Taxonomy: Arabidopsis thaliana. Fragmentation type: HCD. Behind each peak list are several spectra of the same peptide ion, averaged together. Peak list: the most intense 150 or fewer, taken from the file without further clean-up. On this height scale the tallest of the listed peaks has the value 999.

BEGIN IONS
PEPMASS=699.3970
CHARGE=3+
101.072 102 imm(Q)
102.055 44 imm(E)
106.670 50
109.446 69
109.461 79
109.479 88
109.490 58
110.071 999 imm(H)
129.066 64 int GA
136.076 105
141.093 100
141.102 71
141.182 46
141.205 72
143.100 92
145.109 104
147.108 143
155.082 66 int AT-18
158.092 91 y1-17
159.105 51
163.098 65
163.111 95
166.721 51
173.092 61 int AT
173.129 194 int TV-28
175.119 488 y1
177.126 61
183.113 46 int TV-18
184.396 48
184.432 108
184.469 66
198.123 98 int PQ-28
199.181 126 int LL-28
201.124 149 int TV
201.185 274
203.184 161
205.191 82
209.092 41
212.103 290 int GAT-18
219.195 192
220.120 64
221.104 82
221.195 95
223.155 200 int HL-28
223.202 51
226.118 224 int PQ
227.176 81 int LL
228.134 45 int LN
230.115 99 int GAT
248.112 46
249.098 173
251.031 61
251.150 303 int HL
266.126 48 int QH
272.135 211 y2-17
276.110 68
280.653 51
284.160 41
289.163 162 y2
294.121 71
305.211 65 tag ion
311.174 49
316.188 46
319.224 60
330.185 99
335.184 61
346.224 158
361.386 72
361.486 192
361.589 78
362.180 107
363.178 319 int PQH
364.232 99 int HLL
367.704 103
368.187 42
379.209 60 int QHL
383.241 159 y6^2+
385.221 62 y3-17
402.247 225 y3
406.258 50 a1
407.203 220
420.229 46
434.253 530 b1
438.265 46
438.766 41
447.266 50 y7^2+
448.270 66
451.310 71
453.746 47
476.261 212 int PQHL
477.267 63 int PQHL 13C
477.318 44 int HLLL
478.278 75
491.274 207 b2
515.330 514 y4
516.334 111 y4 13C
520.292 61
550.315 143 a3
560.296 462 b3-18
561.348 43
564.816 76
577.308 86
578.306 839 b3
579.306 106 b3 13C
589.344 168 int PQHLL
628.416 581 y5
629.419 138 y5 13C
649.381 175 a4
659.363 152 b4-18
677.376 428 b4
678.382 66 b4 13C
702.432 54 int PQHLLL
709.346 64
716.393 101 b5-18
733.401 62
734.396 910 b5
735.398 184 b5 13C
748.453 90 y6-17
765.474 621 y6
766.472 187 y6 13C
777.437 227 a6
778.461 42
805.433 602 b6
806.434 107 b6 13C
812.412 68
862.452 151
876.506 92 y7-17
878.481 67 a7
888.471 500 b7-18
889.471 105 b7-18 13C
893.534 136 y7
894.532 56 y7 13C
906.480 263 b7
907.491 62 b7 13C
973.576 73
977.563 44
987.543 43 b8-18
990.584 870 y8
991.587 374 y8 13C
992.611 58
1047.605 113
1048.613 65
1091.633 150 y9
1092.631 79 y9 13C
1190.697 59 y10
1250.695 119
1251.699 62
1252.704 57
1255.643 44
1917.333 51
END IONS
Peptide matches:
1. [iTRAQ8plex]-EGSVGATVTPQHLLLNR [99%]
Modifications: an iTRAQ 8-plex tag on the N-terminus
Molecular formula: C84[13C]7H154N27[15N]O28
Theoretical neutral mass: 2095.1693 Da
Explained intensity: 72%
Bonds covered: 16 of 16
Protein's organism: Arabidopsis thaliana
Stretches of unproven order: none